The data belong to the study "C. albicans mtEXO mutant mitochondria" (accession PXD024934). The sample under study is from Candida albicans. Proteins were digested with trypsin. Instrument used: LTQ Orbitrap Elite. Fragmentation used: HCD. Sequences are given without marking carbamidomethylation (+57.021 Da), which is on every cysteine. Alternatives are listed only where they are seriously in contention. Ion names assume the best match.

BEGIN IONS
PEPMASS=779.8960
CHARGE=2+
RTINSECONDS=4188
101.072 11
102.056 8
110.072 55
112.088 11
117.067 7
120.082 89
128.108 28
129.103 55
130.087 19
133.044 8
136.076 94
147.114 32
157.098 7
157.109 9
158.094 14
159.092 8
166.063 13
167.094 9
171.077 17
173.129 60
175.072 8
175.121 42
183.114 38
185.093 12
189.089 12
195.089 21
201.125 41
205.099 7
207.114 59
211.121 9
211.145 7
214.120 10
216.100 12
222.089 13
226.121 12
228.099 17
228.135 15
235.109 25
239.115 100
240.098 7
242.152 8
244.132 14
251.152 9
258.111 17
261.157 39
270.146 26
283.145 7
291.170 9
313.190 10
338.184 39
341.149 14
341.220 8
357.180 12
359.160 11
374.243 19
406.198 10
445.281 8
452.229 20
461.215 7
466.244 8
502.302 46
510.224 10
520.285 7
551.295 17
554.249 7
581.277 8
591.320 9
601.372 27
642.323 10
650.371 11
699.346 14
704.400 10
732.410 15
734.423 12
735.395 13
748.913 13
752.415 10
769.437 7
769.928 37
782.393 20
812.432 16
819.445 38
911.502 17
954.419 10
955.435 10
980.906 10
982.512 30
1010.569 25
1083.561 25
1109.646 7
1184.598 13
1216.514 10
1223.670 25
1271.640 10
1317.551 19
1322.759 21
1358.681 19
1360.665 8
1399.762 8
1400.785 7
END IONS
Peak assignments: 129.103 y1-H2O | 130.087 y1-NH3 | 136.076 imm(Y) | 147.114 y1 | 173.129 a2 | 183.114 b2-H2O | 201.125 b2 | 228.135 int VGA | 242.152 int GAL | 244.132 y2-NH3 | 261.157 y2 | 270.146 b3-H2O | 341.220 int VGAL | 357.180 b4-H2O | 374.243 y3 | 445.281 y4 | 502.302 y5 | 601.372 y6 | 732.410 y7 | 819.445 y8 | 982.512 y9 | 1083.561 y10 | 1184.598 y11 | 1271.640 y12 | 1358.681 y13
Potential peptides:
1. VTSSTTYSMVGALNK (prob. 99%)
Modifications: none; Chemical formula: C66H111N17O24S; Calculated mass: 1557.7709 Da; Matched intensity: 36%; Bond coverage: 13 of 14; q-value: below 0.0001; Protein: GDP-mannose transporter (VRG4, Q5A477); Taxon: Candida albicans